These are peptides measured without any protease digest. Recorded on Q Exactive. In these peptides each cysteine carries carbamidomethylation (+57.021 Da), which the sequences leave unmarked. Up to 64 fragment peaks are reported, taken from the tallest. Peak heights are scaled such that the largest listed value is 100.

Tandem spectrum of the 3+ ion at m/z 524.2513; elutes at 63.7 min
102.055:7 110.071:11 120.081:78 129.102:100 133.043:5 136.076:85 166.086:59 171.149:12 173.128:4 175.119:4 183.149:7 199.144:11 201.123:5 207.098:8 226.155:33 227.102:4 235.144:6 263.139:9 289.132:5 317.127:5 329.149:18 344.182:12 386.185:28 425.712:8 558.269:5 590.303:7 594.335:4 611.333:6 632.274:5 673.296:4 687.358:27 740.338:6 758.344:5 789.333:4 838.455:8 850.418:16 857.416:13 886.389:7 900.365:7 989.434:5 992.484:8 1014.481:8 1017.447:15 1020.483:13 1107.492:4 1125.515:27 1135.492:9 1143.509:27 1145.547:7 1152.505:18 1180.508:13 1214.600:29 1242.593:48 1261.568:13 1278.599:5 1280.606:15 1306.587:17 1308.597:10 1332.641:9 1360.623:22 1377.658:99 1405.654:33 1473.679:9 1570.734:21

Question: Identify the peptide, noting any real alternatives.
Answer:
1) PKCPKCDKEVYF, probability 0.99

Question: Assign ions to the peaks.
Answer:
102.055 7 immonium E
110.071 11 unknown
120.081 78 immonium F
129.102 100 unknown
133.043 5 immonium C(cam)
136.076 85 immonium Y
166.086 59 y1
171.149 12 unknown
173.128 4 unknown
175.119 4 unknown
183.149 7 unknown
199.144 11 unknown
201.123 5 unknown
207.098 8 unknown
226.155 33 b2
227.102 4 unknown
235.144 6 internal VY-CO
263.139 9 internal VY
289.132 5 internal KC
317.127 5 unknown
329.149 18 y2
344.182 12 unknown
386.185 28 b3
425.712 8 unknown
558.269 5 unknown
590.303 7 unknown
594.335 4 unknown
611.333 6 b5
632.274 5 unknown
673.296 4 y10 2+
687.358 27 unknown
740.338 6 unknown
758.344 5 internal PKCDKE
789.333 4 unknown
838.455 8 unknown
850.418 16 unknown
857.416 13 unknown
886.389 7 b7
900.365 7 unknown
989.434 5 unknown
992.484 8 unknown
1014.481 8 b8
1017.447 15 unknown
1020.483 13 unknown
1107.492 4 unknown
1125.515 27 b9-H2O
1135.492 9 unknown
1143.509 27 unknown
1145.547 7 unknown
1152.505 18 unknown
1180.508 13 unknown
1214.600 29 a10
1242.593 48 b10
1261.568 13 unknown
1278.599 5 unknown
1280.606 15 unknown
1306.587 17 unknown
1308.597 10 unknown
1332.641 9 unknown
1360.623 22 unknown
1377.658 99 a11
1405.654 33 b11
1473.679 9 y11
1570.734 21 p

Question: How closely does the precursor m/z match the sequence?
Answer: Referenced to the computed m/z of 524.2513, the error is +0.1 ppm.